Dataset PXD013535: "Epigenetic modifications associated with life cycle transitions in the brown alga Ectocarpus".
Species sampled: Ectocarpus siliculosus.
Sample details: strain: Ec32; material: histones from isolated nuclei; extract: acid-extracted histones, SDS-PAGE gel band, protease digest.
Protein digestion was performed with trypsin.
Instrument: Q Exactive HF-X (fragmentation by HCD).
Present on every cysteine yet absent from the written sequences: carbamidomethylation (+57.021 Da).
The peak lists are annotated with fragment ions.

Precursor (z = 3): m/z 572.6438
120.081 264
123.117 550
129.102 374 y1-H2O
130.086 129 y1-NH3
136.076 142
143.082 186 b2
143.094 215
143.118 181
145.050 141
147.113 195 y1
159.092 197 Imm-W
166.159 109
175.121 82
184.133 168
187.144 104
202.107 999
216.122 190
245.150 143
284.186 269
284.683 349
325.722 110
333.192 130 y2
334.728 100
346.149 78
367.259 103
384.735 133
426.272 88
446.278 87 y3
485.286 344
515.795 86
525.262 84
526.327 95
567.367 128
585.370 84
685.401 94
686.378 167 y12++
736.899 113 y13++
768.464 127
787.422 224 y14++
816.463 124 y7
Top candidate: AATTCGPLKAALDLWK
Conf.: 90%
Could also be: none found
PTMs: only the fixed ones; Chemical formula: C77H126N20O22S; Error: +1.1 ppm; Cleavages seen: 7 of 15; Organism: Ectocarpus siliculosus; Order not fixed by the main ion series: C5-K9, A10-D13